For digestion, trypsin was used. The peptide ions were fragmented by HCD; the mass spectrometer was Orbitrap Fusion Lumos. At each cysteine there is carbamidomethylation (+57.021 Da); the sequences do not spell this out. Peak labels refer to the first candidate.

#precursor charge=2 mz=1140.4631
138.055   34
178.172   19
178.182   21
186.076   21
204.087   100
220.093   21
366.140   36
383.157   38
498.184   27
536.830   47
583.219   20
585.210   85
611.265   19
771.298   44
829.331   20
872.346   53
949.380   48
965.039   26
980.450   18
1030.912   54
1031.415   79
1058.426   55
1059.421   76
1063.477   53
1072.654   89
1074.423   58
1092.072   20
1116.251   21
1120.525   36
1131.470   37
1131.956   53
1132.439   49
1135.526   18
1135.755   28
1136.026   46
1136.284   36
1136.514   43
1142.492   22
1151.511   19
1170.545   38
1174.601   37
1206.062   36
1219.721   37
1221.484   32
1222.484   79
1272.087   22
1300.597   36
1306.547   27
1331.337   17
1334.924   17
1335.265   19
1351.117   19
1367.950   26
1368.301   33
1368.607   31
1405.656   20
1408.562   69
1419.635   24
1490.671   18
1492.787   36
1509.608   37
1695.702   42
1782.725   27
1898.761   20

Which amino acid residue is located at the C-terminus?
N (asparagine).

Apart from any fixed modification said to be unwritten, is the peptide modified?
None to report.

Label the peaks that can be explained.
220.093 y2, 383.157 y3, 498.184 y4, 585.210 b5, 611.265 y5, 771.298 y6, 829.331 b7, 872.346 y7, 949.380 b15++, 1030.912 b16++, 1031.415 b16++ 13C, 1058.426 y8, 1059.421 b9, 1074.423 b17++, 1221.484 y9, 1222.484 b10, 1408.562 b11, 1509.608 b12, 1695.702 y13, 1782.725 b14

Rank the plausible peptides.
1. SHCAEPFTEYWTCLDYSN (0.99)

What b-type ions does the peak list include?
b5, b7, b9, b10, b11, b12, b14, b15, b16 and b17.

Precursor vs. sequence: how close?
The calculated m/z equals 1140.4541; accordingly, the error equals +7.9 ppm.

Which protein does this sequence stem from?
NADH dehydrogenase [ubiquinone] 1 alpha subcomplex subunit 8 (Ndufa8, Q9DCJ5, Mus musculus), residues 76 to 93.

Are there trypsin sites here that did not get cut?
Zero.